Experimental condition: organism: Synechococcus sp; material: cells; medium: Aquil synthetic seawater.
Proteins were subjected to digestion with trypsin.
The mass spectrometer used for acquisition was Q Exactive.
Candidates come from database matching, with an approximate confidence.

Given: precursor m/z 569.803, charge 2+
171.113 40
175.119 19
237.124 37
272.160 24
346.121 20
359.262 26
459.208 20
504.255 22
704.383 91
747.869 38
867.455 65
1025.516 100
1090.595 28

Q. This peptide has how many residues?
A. Residue count: 10.

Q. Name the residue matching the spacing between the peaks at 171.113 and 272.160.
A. Between the peaks lies a gap of 101.047, matching threonine (T), for which the residue mass is 101.048.

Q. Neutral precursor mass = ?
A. Computed: 1137.591 Da. Method: (m/z − 1.00728) × 2.

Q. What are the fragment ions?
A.
359.262,y3 +LVK
704.383,y6 +DTE
867.455,y7 +Y
1025.516,y9 +GT
171.113,b2 +IG
272.160,b3 +T
504.255,y9-H2O(2+)
346.121,DTE internal
459.208,DTEL internal

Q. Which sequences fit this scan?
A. IGTYDTELVK, probability 99%

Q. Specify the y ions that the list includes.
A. y3, y6, y7 and y9.

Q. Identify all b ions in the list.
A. b2 and b3.